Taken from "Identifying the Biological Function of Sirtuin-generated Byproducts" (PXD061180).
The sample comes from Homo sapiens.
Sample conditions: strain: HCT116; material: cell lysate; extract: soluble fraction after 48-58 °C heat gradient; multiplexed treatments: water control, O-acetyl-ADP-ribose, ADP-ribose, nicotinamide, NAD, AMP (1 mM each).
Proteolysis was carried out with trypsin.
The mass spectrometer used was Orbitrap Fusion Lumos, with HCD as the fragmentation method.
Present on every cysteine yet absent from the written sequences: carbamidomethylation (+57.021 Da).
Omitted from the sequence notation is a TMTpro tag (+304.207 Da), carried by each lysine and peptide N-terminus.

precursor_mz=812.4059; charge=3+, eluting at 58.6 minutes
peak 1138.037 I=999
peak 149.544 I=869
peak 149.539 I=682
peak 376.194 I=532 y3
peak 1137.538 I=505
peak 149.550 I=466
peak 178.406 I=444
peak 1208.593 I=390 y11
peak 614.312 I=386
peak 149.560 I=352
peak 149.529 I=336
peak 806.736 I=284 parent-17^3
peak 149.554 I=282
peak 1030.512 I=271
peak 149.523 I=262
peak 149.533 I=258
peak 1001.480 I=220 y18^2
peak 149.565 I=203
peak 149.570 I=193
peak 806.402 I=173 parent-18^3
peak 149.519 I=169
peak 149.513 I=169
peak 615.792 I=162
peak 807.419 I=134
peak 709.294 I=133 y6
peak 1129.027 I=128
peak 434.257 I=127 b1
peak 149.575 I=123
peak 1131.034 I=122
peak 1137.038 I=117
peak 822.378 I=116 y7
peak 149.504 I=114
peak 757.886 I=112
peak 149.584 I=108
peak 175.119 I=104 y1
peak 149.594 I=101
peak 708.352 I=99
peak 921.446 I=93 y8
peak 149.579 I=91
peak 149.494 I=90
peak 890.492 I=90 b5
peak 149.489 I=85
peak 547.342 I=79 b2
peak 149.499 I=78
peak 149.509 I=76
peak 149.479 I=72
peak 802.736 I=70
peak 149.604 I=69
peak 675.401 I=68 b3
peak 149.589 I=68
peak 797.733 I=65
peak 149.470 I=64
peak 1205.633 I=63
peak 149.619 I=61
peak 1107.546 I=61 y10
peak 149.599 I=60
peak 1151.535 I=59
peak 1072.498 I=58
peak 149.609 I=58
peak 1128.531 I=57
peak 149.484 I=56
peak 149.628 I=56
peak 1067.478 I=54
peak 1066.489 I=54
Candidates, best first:
- ELQSQISDTSVVLSMDNSR + a sodium ion in place of a proton (+21.982 Da) (site open): fairly high, 90%
Precursor neutral mass: 2434.196 Da